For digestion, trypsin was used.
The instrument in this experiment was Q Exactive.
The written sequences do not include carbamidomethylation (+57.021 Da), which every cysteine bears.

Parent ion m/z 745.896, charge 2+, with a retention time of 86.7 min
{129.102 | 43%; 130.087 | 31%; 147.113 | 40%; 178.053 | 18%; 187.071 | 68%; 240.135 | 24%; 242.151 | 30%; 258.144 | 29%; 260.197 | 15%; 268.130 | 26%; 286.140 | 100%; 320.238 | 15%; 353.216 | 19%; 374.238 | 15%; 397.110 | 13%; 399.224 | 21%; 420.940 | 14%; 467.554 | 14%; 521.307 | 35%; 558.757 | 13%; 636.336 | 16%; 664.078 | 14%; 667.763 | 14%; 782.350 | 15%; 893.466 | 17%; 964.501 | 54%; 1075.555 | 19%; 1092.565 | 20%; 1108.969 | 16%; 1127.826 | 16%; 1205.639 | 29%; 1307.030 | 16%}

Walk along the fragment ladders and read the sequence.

Precursor m/z 745.896, charge 2+, neutral mass 1489.777 Da.

The y-ion series, read from the C-terminus, with a start of 19.018 (water plus a proton):
y1 147.113: +128.095 = K
y2 260.197: +113.084 = L/I
y3 374.238: +114.041 = N
y4 521.307: +147.069 = F
y5 636.336: +115.029 = D
y7 893.466: +257.130 = maybe A + W, or E + K, or R + T; order not shown
y8 964.501: +71.035 = A
y9 1092.565: +128.064 = Q
y10 1205.639: +113.074 = L/I
MH+ minus the last y ion: 285.15 = maybe E + R, or V + W; order not shown

b ions read from the N-terminal end; the starting point is a proton (1.007):
b? 187.071: +186.064 = maybe W, or A + D, or E + G; order not shown
b? 286.140: +99.069 = V
b? 399.224: +113.084 = L/I

Putting the steps together: <gap 186.064>VLQA<gap 257.130>DFNLK. This is not a full sequence. Mass does not tell L from I, so L stands for either.

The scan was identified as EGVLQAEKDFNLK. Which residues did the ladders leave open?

- EG: calculated 186.064, observed 186.064
- EK: calculated 257.138, observed 257.130
Total: 1489.778 Da calculated, 1489.777 Da from the precursor.

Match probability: 99%
Peak labels:
y1-H2O	129.10
y1-NH3	130.09
y1	147.11
b2	187.07
int. LQ	242.15
a3	258.14
y2	260.20
b3-H2O	268.13
b3	286.14
y3	374.24
b4	399.22
y4	521.31
y5	636.34
y7	893.47
y8	964.50
y9-NH3	1075.56
y9	1092.57
y10	1205.64